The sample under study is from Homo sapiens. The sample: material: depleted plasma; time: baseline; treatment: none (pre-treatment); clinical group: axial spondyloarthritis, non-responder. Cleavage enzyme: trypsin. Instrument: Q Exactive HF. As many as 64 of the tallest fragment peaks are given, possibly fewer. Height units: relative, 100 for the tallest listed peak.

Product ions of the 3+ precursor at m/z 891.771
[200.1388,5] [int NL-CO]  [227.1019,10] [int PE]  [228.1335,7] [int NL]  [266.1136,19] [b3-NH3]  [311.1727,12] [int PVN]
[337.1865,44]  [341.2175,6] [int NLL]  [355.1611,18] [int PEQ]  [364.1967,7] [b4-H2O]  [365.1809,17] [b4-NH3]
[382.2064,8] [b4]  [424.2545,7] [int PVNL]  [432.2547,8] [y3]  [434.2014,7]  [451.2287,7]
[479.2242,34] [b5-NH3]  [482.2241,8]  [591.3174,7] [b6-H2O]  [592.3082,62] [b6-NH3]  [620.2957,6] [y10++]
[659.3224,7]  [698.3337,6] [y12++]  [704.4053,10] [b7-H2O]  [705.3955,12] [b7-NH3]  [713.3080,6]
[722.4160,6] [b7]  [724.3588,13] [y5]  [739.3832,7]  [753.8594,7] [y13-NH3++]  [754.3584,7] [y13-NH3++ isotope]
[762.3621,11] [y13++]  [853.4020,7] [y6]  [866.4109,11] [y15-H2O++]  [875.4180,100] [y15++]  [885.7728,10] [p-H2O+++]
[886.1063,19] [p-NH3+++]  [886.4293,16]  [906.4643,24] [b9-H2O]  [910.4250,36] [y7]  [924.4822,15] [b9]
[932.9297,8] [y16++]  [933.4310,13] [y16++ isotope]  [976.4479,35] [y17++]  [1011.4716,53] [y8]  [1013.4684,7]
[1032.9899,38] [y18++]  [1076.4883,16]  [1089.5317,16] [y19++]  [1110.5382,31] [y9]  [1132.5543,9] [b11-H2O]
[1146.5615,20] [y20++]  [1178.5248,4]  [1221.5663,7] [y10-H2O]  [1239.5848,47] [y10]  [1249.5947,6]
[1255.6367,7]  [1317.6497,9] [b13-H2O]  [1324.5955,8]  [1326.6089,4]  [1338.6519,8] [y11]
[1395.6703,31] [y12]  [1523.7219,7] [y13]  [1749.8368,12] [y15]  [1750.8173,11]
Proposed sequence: QGPVNLLSDPEQGVEVTGQ[Deamidated]YEREK
Assignment confidence: confident
Modified residues: deamidation on Q19
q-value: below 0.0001